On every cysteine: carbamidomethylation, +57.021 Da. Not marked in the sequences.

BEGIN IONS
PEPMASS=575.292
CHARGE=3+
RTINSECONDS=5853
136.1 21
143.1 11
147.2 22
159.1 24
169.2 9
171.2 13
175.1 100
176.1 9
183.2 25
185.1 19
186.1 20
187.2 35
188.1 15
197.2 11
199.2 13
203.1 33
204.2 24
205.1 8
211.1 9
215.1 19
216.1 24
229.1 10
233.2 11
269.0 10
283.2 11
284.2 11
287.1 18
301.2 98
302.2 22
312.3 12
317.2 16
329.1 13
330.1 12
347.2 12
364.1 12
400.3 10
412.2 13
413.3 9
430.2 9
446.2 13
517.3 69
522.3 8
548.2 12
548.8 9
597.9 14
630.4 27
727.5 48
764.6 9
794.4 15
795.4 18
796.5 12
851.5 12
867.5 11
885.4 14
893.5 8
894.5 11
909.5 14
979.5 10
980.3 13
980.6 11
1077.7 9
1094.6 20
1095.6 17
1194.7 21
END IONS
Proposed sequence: MANTLVDAIDHLEPGK (prob. 99%)
Chemical formula: C74H122N20O25S
Backbone bonds with an ion: 9 of 15
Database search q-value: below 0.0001
Taxon: Prymnesium parvum
Order not shown by the fragments: M1-A2, T4-V6, A8-I9, D10-L12
Explained peaks:
m/z 147.2: y1
m/z 175.1: a2
m/z 185.1: b2-H2O
m/z 187.2: y2-NH3
m/z 203.1: b2
m/z 204.2: y2
m/z 283.2: y3-H2O
m/z 301.2: y3
m/z 317.2: b3
m/z 430.2: y4
m/z 630.4: b6
m/z 795.4: y7
m/z 979.5: y9
m/z 1094.6: y10
m/z 1095.6: y10 13C

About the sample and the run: Biological source: Prymnesium parvum. Conditions of this sample: strain: 12B1; material: lyophilized cell pellet; extract: tryptic peptides (urea/SDS lysate). The proteins underwent trypsin digestion. Precursors were fragmented using HCD; instrument: Orbitrap Fusion. Fragment m/z values are accurate only to about 0.5.